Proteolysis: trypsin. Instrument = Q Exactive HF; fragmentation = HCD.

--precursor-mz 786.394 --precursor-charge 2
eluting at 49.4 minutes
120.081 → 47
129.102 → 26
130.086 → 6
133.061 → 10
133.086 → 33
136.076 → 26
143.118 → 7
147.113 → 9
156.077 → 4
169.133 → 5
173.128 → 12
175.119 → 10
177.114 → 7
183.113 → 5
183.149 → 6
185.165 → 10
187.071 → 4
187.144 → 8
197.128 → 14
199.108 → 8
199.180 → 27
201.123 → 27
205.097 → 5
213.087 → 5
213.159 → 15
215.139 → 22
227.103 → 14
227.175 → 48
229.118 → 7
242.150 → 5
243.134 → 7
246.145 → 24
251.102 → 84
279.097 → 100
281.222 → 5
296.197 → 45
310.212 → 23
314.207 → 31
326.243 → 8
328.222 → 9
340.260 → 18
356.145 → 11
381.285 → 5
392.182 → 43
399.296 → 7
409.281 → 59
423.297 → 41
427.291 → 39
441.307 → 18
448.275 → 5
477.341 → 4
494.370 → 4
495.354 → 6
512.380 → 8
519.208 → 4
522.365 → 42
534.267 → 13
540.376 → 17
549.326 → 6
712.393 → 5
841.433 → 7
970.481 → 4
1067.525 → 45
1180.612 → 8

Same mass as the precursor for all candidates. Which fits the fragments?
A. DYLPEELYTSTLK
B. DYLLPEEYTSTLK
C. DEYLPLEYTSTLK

The answer is B.

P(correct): 99%
Matched peaks: 129.102 (y1-H2O); 130.086 (y1-NH3); 136.076 (Imm-Y); 147.113 (y1); 251.102 (a2); 279.097 (b2); 356.145 (internal-PEE); 392.182 (b3); 448.275 (y4); 519.208 (internal-PEEY); 534.267 (y9^2); 549.326 (y5); 712.393 (y6); 841.433 (y7); 970.481 (y8); 1067.525 (y9); 1180.612 (y10)